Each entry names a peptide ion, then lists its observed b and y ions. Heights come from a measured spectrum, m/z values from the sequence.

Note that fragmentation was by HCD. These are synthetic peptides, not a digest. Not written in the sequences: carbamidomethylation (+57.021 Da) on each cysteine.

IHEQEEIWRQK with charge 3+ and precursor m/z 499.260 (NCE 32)
[617.352,100%] <y(4)>
[251.150,58%] <b(2)>
[623.315,55%] <y(9)++>
[691.844,50%] <y(10)++>
[730.436,32%] <y(5)>
[766.337,29%] <b(6)>
[431.272,26%] <y(3)>
[637.294,24%] <b(5)>
[365.722,19%] <y(5)++>
[380.193,16%] <b(3)>
[309.180,13%] <y(4)++>
[508.251,13%] <b(4)>
[988.521,13%] <y(7)>
[859.478,11%] <y(6)>
[147.113,10%] <y(1)>
[558.793,10%] <y(8)++>
[430.243,6%] <y(6)++>
[494.764,5%] <y(7)++>
[1116.580,5%] <y(8)>
[275.171,3%] <y(2)>
[319.151,3%] <b(5)++>
[611.304,3%] <b(9)++>
[879.421,3%] <b(7)>
[383.672,2%] <b(6)++>
[675.333,2%] <b(10)++>
[1245.622,2%] <y(9)>

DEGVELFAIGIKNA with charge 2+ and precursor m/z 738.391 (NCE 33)
[302.098,100%] <b(3)>
[245.077,55%] <b(2)>
[332.193,54%] <y(3)>
[502.298,44%] <y(5)>
[401.167,20%] <b(4)>
[833.488,20%] <y(8)>
[1075.615,20%] <y(10)>
[615.382,19%] <y(6)>
[686.420,17%] <y(7)>
[204.098,12%] <y(2)>
[530.209,12%] <b(5)>
[946.572,11%] <y(9)>
[445.277,7%] <y(4)>
[643.293,6%] <b(6)>
[861.399,6%] <b(8)>
[1231.704,6%] <y(12)>
[790.362,3%] <b(7)>
[1031.504,2%] <b(10)>
[1174.683,2%] <y(11)>
[974.483,1%] <b(9)>

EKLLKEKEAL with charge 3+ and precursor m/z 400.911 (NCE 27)
[132.102,100%] <y(1)>
[535.316,65%] <b(9)++>
[589.319,60%] <y(5)>
[472.295,58%] <y(8)++>
[415.753,34%] <y(7)++>
[359.211,26%] <y(6)++>
[717.414,26%] <y(6)>
[536.342,24%] <y(9)++>
[203.139,18%] <y(2)>
[460.277,18%] <y(4)>
[371.229,15%] <b(3)>
[258.145,12%] <b(2)>
[484.313,10%] <b(4)>
[499.798,10%] <b(8)++>
[435.276,8%] <b(7)++>
[830.498,7%] <y(7)>
[741.451,4%] <b(6)>

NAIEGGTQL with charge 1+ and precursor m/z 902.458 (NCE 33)
[299.171,100%] <b(3)>
[186.087,69%] <b(2)>
[260.160,29%] <y(2)>
[428.214,21%] <b(4)>
[475.251,13%] <y(5)>
[604.294,12%] <y(6)>
[361.208,10%] <y(3)>
[542.257,9%] <b(6)>
[643.305,9%] <b(7)>
[485.235,5%] <b(5)>
[717.378,5%] <y(7)>
[771.363,4%] <b(8)>
[418.230,3%] <y(4)>

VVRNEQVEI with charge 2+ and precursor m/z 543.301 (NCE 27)
[825.458,100%] <b(7)>
[726.389,87%] <b(6)>
[954.500,53%] <b(8)>
[363.698,42%] <b(6)++>
[132.102,20%] <y(1)>
[413.233,17%] <b(7)++>
[261.145,14%] <y(2)>
[598.331,12%] <b(5)>
[477.754,9%] <b(8)++>
[887.458,8%] <y(7)>
[199.144,5%] <b(2)>
[355.245,3%] <b(3)>
[360.213,3%] <y(3)>
[986.527,2%] <y(8)>
[299.669,1%] <b(5)++>

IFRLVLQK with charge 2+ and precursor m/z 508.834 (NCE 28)
[742.497,100%] <b(6)>
[629.413,74%] <b(5)>
[870.556,70%] <b(7)>
[147.113,50%] <y(1)>
[275.171,18%] <y(2)>
[388.255,17%] <y(3)>
[530.345,15%] <b(4)>
[417.261,8%] <b(3)>
[371.752,6%] <b(6)++>
[435.782,5%] <b(7)++>
[452.292,5%] <y(7)++>
[600.408,5%] <y(5)>
[756.509,5%] <y(6)>
[903.577,5%] <y(7)>
[315.210,4%] <b(5)++>
[487.324,4%] <y(4)>
[261.160,2%] <b(2)>

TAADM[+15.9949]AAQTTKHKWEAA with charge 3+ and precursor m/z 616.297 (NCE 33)
[173.092,100%] <b(2)>
[837.899,63%] <y(15)++>
[802.380,33%] <y(14)++>
[671.349,30%] <y(12)++>
[744.867,26%] <y(13)++>
[635.831,22%] <y(11)++>
[741.368,17%] <y(6)>
[600.312,14%] <y(10)++>
[244.129,12%] <b(3)>
[604.309,12%] <y(5)>
[1071.558,10%] <y(9)>
[873.417,9%] <y(16)++>
[161.092,8%] <y(2)>
[1199.617,8%] <y(10)>
[290.135,7%] <y(3)>
[536.283,6%] <y(9)++>
[869.463,6%] <y(7)>
[1270.654,6%] <y(11)>
[970.510,5%] <y(8)>
[359.156,4%] <b(4)>
[371.188,3%] <y(6)++>
[686.338,3%] <b(13)++>
[1341.691,3%] <y(12)>
[435.235,2%] <y(7)++>

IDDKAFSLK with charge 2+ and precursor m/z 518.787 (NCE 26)
[404.732,100%] <y(7)++>
[462.245,71%] <y(8)++>
[923.483,59%] <y(8)>
[808.456,48%] <y(7)>
[565.334,30%] <y(5)>
[229.118,24%] <b(2)>
[147.113,21%] <y(1)>
[693.429,17%] <y(6)>
[890.462,14%] <b(8)>
[494.297,13%] <y(4)>
[347.229,11%] <y(3)>
[777.378,11%] <b(7)>
[344.145,10%] <b(3)>
[260.197,5%] <y(2)>
[543.277,5%] <b(5)>
[690.346,5%] <b(6)>
[472.240,3%] <b(4)>

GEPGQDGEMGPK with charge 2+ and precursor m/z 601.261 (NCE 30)
[508.229,100%] <y(10)++>
[918.399,14%] <y(9)>
[1015.451,11%] <y(10)>
[733.319,8%] <y(7)>
[618.292,7%] <y(6)>
[861.377,5%] <y(8)>
[187.071,3%] <b(2)>
[432.228,3%] <y(4)>
[244.166,2%] <y(2)>
[301.187,2%] <y(3)>

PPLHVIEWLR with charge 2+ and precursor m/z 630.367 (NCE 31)
[581.840,100%] <y(9)++>
[476.772,68%] <y(7)++>
[952.536,61%] <y(7)>
[815.477,60%] <y(6)>
[716.409,56%] <y(5)>
[175.119,31%] <y(1)>
[1065.620,29%] <y(8)>
[1162.673,29%] <y(9)>
[445.256,27%] <b(4)>
[308.197,18%] <b(3)>
[474.282,18%] <y(3)>
[544.324,16%] <b(5)>
[603.325,16%] <y(4)>
[533.314,13%] <y(8)++>
[786.451,12%] <b(7)>
[972.530,12%] <b(8)>
[195.113,4%] <b(2)>
[1085.614,4%] <b(9)>

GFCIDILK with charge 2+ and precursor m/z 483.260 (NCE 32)
[761.423,100%] <y(6)>
[601.392,43%] <y(5)>
[488.308,37%] <y(4)>
[260.197,25%] <y(2)>
[147.113,23%] <y(1)>
[205.097,20%] <b(2)>
[373.281,17%] <y(3)>
[381.215,16%] <y(6)++>
[365.128,11%] <b(3)>
[454.749,4%] <y(7)++>